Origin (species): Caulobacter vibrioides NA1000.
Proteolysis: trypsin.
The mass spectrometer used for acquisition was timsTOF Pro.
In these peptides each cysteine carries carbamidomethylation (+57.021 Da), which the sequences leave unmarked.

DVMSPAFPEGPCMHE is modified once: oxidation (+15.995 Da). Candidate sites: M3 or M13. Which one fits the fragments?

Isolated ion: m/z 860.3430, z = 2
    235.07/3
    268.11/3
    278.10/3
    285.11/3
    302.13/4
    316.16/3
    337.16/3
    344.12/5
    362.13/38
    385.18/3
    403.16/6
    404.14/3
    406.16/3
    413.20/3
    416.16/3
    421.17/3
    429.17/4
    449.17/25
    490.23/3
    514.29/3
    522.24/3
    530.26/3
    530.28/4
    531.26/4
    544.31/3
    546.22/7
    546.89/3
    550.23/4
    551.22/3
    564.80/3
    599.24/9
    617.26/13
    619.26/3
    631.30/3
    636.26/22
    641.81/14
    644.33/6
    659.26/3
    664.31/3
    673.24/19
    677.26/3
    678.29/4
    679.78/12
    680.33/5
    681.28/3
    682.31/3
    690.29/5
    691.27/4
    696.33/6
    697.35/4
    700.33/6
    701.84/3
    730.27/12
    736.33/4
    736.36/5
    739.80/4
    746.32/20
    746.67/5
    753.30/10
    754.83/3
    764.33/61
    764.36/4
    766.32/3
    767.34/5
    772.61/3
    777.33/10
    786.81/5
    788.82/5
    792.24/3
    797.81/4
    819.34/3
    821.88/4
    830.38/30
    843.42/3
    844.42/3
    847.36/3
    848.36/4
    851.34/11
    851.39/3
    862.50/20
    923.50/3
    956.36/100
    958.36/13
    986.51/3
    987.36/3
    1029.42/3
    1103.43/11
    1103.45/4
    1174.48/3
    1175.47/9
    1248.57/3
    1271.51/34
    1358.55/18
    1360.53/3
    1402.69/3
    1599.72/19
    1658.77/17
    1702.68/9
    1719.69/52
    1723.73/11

The site is M3, that is, DVM[Oxidation]SPAFPEGPCMHE. Compatible with b3 at 362.13, b7 at 764.33 and y8 at 956.36: M3. Not compatible: M13.

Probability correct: 99%
Marked peaks: 235.07 -> internal-M[Oxidation]S | 285.11 -> y2 | 344.12 -> b3-H2O | 362.13 -> b3 | 416.16 -> y3 | 449.17 -> b4 | 546.22 -> b5 | 599.24 -> b6-H2O | 617.26 -> b6 | 636.26 -> y11^2 | 673.24 -> y5 | 679.78 -> y12^2 | 700.33 -> b7-CH4SO | 730.27 -> y6 | 736.33 -> a7 | 746.32 -> b7-H2O | 753.30 -> y13^2 | 764.33 -> b7 | 786.81 -> b14^2 | 851.34 -> prec-H2O^2 | 956.36 -> y8 | 1029.42 -> b10-H2O | 1103.43 -> y9 | 1174.48 -> y10 | 1271.51 -> y11 | 1358.55 -> y12 | 1719.69 -> prec